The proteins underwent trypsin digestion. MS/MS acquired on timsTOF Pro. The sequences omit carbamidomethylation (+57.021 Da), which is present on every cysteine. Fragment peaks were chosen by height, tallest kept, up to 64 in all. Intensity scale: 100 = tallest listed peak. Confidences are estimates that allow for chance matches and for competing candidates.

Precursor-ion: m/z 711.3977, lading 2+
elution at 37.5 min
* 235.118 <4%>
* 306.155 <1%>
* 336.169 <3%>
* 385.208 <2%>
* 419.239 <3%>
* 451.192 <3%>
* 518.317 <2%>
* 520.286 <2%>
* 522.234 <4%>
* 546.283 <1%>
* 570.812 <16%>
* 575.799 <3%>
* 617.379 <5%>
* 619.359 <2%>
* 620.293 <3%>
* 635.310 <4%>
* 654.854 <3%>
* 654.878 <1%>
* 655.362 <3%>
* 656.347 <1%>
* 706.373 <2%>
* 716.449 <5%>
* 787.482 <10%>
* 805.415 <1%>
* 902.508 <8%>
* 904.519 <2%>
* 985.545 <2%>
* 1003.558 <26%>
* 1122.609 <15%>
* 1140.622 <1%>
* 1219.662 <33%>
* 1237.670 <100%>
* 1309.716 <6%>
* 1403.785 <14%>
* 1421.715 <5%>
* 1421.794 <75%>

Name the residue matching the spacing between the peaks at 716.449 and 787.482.
They sit 71.033 apart, and that matches alanine (A) (residue mass 71.037).

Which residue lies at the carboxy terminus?
Arginine (R)

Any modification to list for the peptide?
No, none.

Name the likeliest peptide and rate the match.
LAPHTDAVVMLVR
Confidence in the match: secure, 99%

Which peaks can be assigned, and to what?
y11 1237.670, precursor 1421.794, y11-H2O 1219.662, y9 1003.558, y10(2+) 570.812, y10-H2O 1122.609, y7 787.482, y8 902.508, y5 617.379, y6 716.449, PH internal 235.118, b6 635.310, b4 419.239, y12(2+) isotope 655.362, PHT internal 336.169, y12(2+) 654.854, PHTD internal 451.192, DAVV internal 385.208, y4 518.317, y9-H2O 985.545, b5 520.286, APH internal 306.155, y10 1140.622, b8 805.415

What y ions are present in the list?
y4, y5, y6, y7, y8, y9, y10, y11 and y12.